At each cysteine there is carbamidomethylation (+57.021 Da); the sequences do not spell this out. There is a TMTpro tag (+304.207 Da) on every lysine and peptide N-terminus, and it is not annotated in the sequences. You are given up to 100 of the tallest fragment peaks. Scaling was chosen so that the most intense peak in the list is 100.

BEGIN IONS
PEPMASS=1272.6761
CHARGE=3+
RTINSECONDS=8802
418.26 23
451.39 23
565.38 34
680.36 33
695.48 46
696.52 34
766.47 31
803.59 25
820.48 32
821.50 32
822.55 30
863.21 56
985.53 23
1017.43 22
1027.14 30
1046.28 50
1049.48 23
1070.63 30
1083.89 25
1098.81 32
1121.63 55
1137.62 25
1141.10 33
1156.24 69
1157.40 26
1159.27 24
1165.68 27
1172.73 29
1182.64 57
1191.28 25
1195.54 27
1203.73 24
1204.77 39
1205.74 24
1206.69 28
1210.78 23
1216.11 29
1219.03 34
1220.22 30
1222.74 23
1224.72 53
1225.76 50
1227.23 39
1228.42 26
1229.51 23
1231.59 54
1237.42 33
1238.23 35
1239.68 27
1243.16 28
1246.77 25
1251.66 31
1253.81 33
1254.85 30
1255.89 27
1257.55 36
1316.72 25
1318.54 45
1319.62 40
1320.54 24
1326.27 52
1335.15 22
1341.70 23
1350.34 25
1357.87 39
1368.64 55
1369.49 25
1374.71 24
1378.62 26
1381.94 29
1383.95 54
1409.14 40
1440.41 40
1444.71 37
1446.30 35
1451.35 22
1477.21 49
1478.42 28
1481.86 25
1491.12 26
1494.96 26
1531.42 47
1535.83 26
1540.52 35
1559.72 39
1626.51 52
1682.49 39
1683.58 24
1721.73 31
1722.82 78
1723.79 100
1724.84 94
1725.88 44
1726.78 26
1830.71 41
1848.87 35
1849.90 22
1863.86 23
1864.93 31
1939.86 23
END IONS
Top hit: NYSPYYNTIDDLKDQIVDLTVGN(deam)NK 0.90; alternatively NYSPYYNTIDDLKDQIVDLTVGNN(deam)K 0.05
The fragments leave the site open.
PTMs: deamidation on N23; Theoretical neutral mass: 3815.0087 Da; Precursor error: -0.6 ppm; Matched intensity: 21%; Bonds covered: 16 of 24; Species: Homo sapiens; Order not shown by the fragments: N1-P4, Y6-N7, T8-D10, Q15-V17
What each peak is under the best match: 1156.24: b14^2+, 1383.95: b18^2+, 1326.27: b17^2+, 1626.51: b23^2+, 1440.41: b19^2+, 1444.71: y20^2+, 1540.52: b21^2+, 565.38: y2, 680.36: y3, 1141.10: y15^2+, 1098.81: b13^2+, 766.47: b4, 1027.14: y13^2+, 1206.69: b7, 1165.68: y8, 1491.12: b20^2+, 1535.83: b10, 1481.86: b20-H2O^2+, 1083.89: y14^2+, 1374.71: b18-H2O^2+, 451.39: y1

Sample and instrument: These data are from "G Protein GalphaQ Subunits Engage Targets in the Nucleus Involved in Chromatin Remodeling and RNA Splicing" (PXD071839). The sample was taken from Homo sapiens. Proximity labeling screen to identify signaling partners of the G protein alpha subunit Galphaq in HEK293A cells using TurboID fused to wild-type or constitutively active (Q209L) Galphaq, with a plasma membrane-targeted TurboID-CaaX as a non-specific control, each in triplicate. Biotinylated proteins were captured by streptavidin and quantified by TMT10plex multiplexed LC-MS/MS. The sample: strain: HEK293A; material: cells; extract: streptavidin pulldown of biotinylated proteins; multiplexed conditions: Galphaq(Q209L)-TurboID, Galphaq(wild type)-TurboID, TurboID-CaaX control. Proteolysis: trypsin. Fragmentation by CID; spectra measured on Orbitrap Fusion. MS2 resolution: low (0.5 m/z tolerance).